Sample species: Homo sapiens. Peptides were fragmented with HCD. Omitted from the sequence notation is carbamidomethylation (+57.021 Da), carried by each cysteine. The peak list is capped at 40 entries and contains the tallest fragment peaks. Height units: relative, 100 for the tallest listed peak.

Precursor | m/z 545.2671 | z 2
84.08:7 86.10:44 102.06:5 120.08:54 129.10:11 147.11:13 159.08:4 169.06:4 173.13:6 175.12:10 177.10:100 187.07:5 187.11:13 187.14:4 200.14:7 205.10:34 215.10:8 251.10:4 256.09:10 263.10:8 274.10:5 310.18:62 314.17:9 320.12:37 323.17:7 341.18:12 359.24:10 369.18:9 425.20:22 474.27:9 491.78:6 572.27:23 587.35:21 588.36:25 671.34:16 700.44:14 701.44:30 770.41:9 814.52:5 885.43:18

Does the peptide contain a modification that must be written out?
Yes. Modification list: deamidation on N7.

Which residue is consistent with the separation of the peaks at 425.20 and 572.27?
The gap comes to 147.07. The residue that fits is phenylalanine (F), residue mass 147.07.

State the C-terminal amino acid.
Residue: lysine (K).

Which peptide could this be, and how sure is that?
GFDVVFN[+0.9840]YK - 0.99

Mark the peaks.
y1 at 147.11, y2 at 310.18, y3 at 425.20, y4 at 572.27, y5 at 671.34, y6 at 770.41, y7 at 885.43, b2 at 205.10, b3 at 320.12, y1-H2O at 129.10, a2 at 177.10, int(DV-CO) at 187.11, int(DV) at 215.10, int(FD) at 263.10, int(DVV) at 314.17, imm K-NH3 at 84.08, imm F at 120.08
Probable co-eluting peptide: EGSIILDAIR [z=2] - y1 at 175.12, b2 at 187.07, b3 at 274.10, y3 at 359.24, y4 at 474.27, y5 at 587.35, y6 at 700.44